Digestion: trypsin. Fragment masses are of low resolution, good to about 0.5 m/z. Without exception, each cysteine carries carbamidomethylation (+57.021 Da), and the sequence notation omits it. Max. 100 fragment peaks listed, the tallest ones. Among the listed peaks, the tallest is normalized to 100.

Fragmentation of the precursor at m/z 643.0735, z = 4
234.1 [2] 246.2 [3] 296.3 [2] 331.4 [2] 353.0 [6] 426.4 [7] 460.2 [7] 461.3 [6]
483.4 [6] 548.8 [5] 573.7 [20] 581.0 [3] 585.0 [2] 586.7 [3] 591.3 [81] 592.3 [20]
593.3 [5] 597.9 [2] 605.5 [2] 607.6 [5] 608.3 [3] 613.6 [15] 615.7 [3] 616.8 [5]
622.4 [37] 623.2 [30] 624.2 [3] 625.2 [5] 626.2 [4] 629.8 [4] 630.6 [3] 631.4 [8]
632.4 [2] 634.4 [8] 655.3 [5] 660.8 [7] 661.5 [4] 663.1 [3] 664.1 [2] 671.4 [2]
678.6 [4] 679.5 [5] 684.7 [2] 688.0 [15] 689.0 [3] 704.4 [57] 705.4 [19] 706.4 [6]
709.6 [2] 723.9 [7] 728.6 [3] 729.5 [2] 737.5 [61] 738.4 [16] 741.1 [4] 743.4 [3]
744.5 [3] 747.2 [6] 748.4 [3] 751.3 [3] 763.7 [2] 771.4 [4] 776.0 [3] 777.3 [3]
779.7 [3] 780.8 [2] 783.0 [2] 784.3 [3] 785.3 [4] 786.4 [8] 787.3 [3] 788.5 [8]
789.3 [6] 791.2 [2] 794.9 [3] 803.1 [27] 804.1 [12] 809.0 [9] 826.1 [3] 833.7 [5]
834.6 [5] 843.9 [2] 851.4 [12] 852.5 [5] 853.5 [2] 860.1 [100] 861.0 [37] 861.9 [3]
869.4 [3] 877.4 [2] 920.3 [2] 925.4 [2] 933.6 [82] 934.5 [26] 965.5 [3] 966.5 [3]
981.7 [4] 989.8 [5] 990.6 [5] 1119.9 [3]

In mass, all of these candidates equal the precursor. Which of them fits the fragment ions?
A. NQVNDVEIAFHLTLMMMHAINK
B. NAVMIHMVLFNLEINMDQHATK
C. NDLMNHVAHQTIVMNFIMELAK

C. In terms of matched b and y ions, the counts are 6 for A, 6 for B and 31 for C.

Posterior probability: 0.99
Fragment matches: 460.2 y4 | 573.7 b15+++ | 591.3 y5 | 592.3 y5 iso1 | 622.4 b11-H2O++ | 631.4 b11++ | 688.0 b12++ | 704.4 y6 | 737.5 b13++ | 803.1 b14++ | 851.4 y7 | 852.5 y7 iso1 | 860.1 b15++ | 933.6 b16++ | 965.5 y8